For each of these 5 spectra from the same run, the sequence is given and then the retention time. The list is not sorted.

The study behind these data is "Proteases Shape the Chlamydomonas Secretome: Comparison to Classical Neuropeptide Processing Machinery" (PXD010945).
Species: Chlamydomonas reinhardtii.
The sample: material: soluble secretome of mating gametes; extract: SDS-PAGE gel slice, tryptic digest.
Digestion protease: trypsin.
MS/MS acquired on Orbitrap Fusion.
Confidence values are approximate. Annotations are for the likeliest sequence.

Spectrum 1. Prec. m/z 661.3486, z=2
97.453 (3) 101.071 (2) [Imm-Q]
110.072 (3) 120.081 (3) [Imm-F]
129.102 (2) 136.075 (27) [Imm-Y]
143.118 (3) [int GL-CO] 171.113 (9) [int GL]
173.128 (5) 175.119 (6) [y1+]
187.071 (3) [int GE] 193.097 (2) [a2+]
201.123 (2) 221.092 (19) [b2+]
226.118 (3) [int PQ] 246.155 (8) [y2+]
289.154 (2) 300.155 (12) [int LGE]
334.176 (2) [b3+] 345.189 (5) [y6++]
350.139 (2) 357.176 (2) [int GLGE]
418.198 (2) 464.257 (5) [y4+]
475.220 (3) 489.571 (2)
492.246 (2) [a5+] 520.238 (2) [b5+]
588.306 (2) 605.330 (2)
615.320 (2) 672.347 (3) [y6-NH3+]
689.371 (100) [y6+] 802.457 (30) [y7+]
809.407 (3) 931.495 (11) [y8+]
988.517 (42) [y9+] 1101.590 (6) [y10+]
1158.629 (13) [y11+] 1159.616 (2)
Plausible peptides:
1. YGLGELPQAFAR: confident, 99%
tR = 104.0 min

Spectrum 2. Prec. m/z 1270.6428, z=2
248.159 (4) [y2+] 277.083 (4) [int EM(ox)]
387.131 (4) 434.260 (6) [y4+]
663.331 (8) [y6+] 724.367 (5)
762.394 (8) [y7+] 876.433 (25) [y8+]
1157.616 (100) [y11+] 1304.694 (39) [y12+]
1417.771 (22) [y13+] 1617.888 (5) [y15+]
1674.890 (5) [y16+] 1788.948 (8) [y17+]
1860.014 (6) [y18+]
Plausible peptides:
1. LYEM(ox)QANGSLLFPAINVNDSVTK: confident, 99%
tR = 120.5 min

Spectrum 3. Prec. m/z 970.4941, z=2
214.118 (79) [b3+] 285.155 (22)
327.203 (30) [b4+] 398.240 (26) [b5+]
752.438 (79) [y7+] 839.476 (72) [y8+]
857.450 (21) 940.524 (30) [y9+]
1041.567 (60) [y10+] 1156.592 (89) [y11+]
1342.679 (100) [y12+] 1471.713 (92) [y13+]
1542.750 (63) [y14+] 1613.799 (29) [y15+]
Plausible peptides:
1. AAALAAEWDTTSPNGPVLR: confident, 99%
tR = 98.5 min

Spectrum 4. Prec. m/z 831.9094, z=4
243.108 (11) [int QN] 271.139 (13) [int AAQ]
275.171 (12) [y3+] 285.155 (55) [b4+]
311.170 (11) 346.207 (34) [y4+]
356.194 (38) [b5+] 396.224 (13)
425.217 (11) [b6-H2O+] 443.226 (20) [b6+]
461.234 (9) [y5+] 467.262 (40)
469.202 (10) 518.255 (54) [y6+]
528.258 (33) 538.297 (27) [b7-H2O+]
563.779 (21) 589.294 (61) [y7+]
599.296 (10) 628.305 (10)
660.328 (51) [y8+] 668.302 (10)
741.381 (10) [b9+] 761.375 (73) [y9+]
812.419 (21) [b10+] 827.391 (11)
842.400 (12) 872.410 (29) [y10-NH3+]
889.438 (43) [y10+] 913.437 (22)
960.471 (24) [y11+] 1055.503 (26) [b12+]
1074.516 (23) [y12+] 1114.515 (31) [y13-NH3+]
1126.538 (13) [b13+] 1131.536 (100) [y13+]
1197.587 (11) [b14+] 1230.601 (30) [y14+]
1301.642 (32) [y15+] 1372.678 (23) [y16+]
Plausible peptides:
1. AAAAASLGQAQDAAAQAQNTAAAAVGNAQTAAGDAAGK: confident, 99%
tR = 111.1 min

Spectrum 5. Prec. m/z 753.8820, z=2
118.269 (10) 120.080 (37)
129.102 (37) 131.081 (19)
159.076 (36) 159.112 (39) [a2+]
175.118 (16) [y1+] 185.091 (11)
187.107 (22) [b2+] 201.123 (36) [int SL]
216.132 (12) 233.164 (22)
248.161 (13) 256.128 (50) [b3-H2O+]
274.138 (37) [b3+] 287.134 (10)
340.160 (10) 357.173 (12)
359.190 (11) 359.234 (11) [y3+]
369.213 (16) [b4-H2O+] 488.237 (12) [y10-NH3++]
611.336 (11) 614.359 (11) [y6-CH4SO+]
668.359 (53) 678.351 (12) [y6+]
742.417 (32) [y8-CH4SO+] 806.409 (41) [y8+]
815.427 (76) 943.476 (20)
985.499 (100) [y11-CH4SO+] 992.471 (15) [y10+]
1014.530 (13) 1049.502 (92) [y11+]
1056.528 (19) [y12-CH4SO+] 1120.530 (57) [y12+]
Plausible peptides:
1. SVSLAGGEGAM(ox)ATALR: confident, 99%
tR = 66.2 min